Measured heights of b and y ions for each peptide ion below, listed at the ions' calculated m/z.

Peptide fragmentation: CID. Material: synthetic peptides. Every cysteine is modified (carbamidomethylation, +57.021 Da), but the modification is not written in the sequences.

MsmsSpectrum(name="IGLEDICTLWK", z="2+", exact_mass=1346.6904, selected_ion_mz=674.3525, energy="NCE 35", peak_list={1234.61: (275, "y10"), 1201.59: (147, "b10"), 1177.59: (122, "y9"), 1064.51: (740, "y8"), 1015.51: (186, "b9"), 935.47: (1000, "y7"), 902.43: (87, "b8"), 820.44: (480, "y6"), 801.38: (84, "b7"), 707.35: (846, "y5"), 641.35: (176, "b6"), 617.81: (66, "y10++"), 589.30: (323, "y9++"), 547.32: (271, "y4"), 532.76: (13, "y8++"), 528.27: (269, "b5"), 446.28: (118, "y3"), 413.24: (141, "b4"), 410.72: (1, "y6++"), 354.18: (3, "y5++"), 333.19: (290, "y2"), 284.20: (70, "b3")})

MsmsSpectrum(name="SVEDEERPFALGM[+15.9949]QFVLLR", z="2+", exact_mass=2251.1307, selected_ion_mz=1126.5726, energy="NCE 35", peak_list={1964.94: (36, "b17"), 1936.99: (8, "y16"), 1851.86: (53, "b16"), 1821.97: (2, "y15"), 1752.79: (41, "b15"), 1692.93: (3, "y14"), 1605.72: (20, "b14"), 1563.88: (29, "y13"), 1477.66: (32, "b13"), 1407.78: (423, "y12"), 1330.63: (49, "b12"), 1310.73: (40, "y11"), 1273.61: (130, "b11"), 1163.66: (62, "y10"), 1160.52: (60, "b10"), 1092.62: (109, "y9"), 1089.48: (211, "b9"), 1083.06: (293, "y18++"), 1039.52: (65, "b18++"), 1033.52: (80, "y17++"), 982.97: (39, "b17++"), 979.54: (132, "y8"), 969.00: (472, "y16++"), 926.43: (56, "b16++"), 922.52: (47, "y7"), 911.49: (1000, "y15++"), 876.90: (90, "b15++"), 846.97: (503, "y14++"), 845.36: (353, "b7"), 803.36: (48, "b14++"), 782.45: (362, "y13++"), 775.48: (64, "y6"), 704.39: (26, "y12++"), 689.26: (26, "b6"), 665.82: (2, "b12++"), 655.87: (8, "y11++"), 647.42: (54, "y5"), 637.31: (17, "b11++"), 582.33: (21, "y10++"), 580.76: (3, "b10++"), 560.22: (27, "b5"), 546.82: (18, "y9++"), 545.25: (7, "b9++"), 500.36: (22, "y4"), 431.18: (10, "b4"), 401.29: (30, "y3"), 316.15: (4, "b3")})

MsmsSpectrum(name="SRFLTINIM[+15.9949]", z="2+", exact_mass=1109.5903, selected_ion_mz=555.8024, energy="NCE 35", peak_list={1023.57: (1, "y8"), 945.55: (1000, "b8"), 867.46: (81, "y7"), 832.47: (492, "b7"), 720.40: (32, "y6"), 718.42: (886, "b6"), 607.31: (306, "y5"), 605.34: (260, "b5"), 512.29: (11, "y8++"), 506.26: (219, "y4"), 504.29: (409, "b4"), 473.28: (133, "b8++"), 416.74: (41, "b7++"), 393.18: (551, "y3"), 391.21: (31, "b3"), 303.17: (15, "b5++"), 279.14: (330, "y2"), 244.14: (46, "b2"), 166.05: (225, "y1")})

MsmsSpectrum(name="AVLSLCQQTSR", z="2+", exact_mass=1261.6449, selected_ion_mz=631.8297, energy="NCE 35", peak_list={1191.61: (2, "y10"), 1092.55: (96, "y9"), 1088.54: (41, "b10"), 1001.51: (121, "b9"), 979.46: (584, "y8"), 900.46: (143, "b8"), 892.43: (250, "y7"), 779.35: (755, "y6"), 772.40: (116, "b7"), 644.34: (80, "b6"), 619.32: (314, "y5"), 596.31: (94, "y10++"), 546.78: (1000, "y9++"), 491.26: (170, "y4"), 490.23: (99, "y8++"), 484.31: (150, "b5"), 446.72: (80, "y7++"), 390.18: (35, "y6++"), 371.23: (98, "b4"), 363.20: (229, "y3"), 310.16: (14, "y5++"), 284.20: (118, "b3"), 262.15: (122, "y2")})

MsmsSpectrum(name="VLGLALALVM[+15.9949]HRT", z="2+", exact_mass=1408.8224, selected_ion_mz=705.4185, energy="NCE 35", peak_list={1310.76: (4, "y12"), 1290.77: (16, "b12"), 1197.68: (26, "y11"), 1140.66: (5, "y10"), 1134.67: (24, "b11"), 1027.57: (102, "y9"), 997.61: (36, "b10"), 956.53: (122, "y8"), 850.58: (29, "b9"), 843.45: (184, "y7"), 772.41: (145, "y6"), 751.51: (47, "b8"), 659.33: (143, "y5"), 655.88: (96, "y12++"), 645.89: (1000, "b12++"), 638.42: (92, "b7"), 599.34: (107, "y11++"), 570.83: (58, "y10++"), 567.84: (33, "b11++"), 567.39: (66, "b6"), 560.26: (109, "y4"), 514.29: (41, "y9++"), 478.77: (8, "y8++"), 454.30: (47, "b5"), 422.23: (2, "y7++"), 413.23: (60, "y3"), 383.27: (15, "b4"), 276.17: (22, "y2"), 270.18: (21, "b3"), 213.16: (13, "b2")})

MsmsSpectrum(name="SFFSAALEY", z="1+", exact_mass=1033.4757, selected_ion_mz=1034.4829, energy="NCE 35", peak_list={947.45: (1, "y8"), 853.41: (1000, "b8"), 800.38: (42, "y7"), 724.37: (320, "b7"), 653.31: (49, "y6"), 611.28: (499, "b6"), 566.28: (29, "y5"), 540.25: (31, "b5"), 495.24: (20, "y4"), 469.21: (6, "b4"), 424.21: (10, "y3"), 382.18: (8, "b3"), 311.12: (3, "y2")})

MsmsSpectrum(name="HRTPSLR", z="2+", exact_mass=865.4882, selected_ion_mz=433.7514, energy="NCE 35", peak_list={729.44: (13, "y6"), 692.38: (762, "b6"), 579.30: (126, "b5"), 573.34: (1000, "y5"), 492.27: (190, "b4"), 472.29: (322, "y4"), 395.21: (241, "b3"), 375.24: (67, "y3"), 365.22: (343, "y6++"), 346.70: (141, "b6++"), 294.17: (449, "b2"), 290.15: (64, "b5++"), 288.20: (275, "y2"), 287.17: (56, "y5++"), 175.12: (783, "y1")})

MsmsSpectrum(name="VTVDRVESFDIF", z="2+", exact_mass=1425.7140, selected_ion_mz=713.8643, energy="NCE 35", peak_list={1327.65: (2, "y11"), 1261.64: (90, "b11"), 1226.61: (20, "y10"), 1148.56: (562, "b10"), 1127.54: (31, "y9"), 1033.53: (281, "b9"), 1012.51: (16, "y8"), 886.46: (156, "b8"), 856.41: (24, "y7"), 799.43: (346, "b7"), 757.34: (37, "y6"), 670.39: (116, "b6"), 664.33: (40, "y11++"), 631.32: (1000, "b11++"), 628.30: (160, "y5"), 613.81: (180, "y10++"), 574.78: (552, "b10++"), 571.32: (42, "b5"), 564.27: (28, "y9++"), 541.27: (70, "y4"), 517.27: (26, "b9++"), 415.22: (12, "b4"), 400.22: (19, "b7++"), 394.20: (41, "y3"), 300.19: (1, "b3"), 279.17: (85, "y2"), 201.12: (12, "b2")})